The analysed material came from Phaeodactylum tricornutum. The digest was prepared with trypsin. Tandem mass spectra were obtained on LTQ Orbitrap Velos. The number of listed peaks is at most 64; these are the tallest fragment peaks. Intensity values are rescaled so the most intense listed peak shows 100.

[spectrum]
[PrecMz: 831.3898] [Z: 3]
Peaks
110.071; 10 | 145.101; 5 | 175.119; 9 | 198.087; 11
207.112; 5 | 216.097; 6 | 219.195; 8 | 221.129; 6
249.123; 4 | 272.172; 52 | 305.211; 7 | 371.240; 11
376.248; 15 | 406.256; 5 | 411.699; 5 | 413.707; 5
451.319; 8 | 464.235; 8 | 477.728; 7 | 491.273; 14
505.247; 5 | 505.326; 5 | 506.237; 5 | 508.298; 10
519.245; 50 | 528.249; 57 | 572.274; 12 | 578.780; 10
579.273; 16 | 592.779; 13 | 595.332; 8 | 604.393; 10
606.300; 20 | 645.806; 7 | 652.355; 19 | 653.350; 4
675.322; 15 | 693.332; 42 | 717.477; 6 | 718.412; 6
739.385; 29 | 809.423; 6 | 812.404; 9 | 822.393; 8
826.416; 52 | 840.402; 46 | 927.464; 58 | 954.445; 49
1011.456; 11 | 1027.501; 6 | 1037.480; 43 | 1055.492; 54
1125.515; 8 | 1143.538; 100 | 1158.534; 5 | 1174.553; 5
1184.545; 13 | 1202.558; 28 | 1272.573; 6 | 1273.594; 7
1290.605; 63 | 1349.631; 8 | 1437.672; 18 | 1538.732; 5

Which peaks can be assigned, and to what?
mz,ion
175.119,y1
272.172,y2
371.240,y3
508.298,y4
595.332,y5
652.355,y6
739.385,y7
826.416,y8
413.707,y8++
927.464,y9
464.235,y9++
1143.538,y11
572.274,y11++
1290.605,y12
645.806,y12++
1437.672,y13
1538.732,y14
376.248,b1
491.273,b2
606.300,b3
693.332,b4
840.402,b5
954.445,b6
1055.492,b7
1202.558,b8
1349.631,b9
1125.515,y11-H2O
675.322,b4-H2O
822.393,b5-H2O
1037.480,b7-H2O
1184.545,b8-H2O
812.404,a5
1027.501,a7
198.087,internal NT-H2O
216.097,internal NT
221.129,internal TF-CO
249.123,internal TF
110.071,Imm-H
305.211,tag ion

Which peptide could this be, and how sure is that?
[iTRAQ8plex]-ADDSFNTFFSETSSGSHVPR (0.99)

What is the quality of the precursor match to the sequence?
The calculated m/z comes out at 831.3926, for an error of -3.3 ppm.

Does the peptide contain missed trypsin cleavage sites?
None were missed.

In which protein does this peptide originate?
Tubulin alpha chain (Q5G916), residues 45 to 64.

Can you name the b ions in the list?
b1, b2, b3, b4, b5, b6, b7, b8 and b9.